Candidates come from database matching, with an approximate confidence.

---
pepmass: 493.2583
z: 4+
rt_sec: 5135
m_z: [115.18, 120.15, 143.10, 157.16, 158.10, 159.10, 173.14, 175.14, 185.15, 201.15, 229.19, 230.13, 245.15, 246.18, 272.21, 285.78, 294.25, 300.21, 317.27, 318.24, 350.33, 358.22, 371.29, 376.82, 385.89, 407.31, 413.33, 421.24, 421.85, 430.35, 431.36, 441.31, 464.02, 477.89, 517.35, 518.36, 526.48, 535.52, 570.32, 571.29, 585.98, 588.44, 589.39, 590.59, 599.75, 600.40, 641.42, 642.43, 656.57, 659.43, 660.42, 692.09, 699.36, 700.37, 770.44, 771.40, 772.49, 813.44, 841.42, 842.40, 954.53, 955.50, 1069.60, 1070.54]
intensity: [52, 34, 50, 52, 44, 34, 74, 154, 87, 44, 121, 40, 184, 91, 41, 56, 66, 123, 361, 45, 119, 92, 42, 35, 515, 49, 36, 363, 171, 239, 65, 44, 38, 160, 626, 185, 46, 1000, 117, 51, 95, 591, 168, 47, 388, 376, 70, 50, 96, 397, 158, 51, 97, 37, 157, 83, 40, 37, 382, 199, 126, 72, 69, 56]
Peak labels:
535.52  b9^2+
517.35  y5
588.44  y6
385.89  b6^2+
659.43  y7
599.75  b10^2+ or b17^3+
841.42  b7
421.24  b7^2+
317.27  y3
430.35  y4
842.40  b7 13C
518.36  y5 13C
589.39  y6 13C
477.89  b8^2+
660.42  y7 13C
770.44  b6
175.14  y1
954.53  b8
300.21  y3-17
229.19  y2-17
350.33  b5^2+
570.32  b4
699.36  b5
656.57  b11^2+
246.18  y2
771.40  b6 13C
955.50  b8 13C
641.42  y7-18
1069.60  b9
294.25  b2
431.36  y4 13C
1070.54  b9 13C
157.16  y1-18
571.29  b4 13C
441.31  b3
700.37  b5 13C
813.44  a7
120.15  immonium F
Candidate: RHFEEAALDELAASIAAR (almost certain)
PTMs: none
Chemical formula: C85H136N26O28
Calculated monoisotopic mass: 1969.0017 Da
Intensity explained: 80%
Backbone bonds with an ion: 15 of 17
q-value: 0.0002
Observed mass: 1969.004 Da
Order taken from the database: R1-H2, E10-L11

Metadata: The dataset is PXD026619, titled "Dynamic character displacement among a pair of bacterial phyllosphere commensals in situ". The study's record names Rhizobium sp. Leaf68 and Sphingomonas sp. Leaf257. The proteins had been digested by trypsin. Instrument: Orbitrap Fusion, HCD. Fragments were measured at unit resolution, so match them within 0.5 m/z.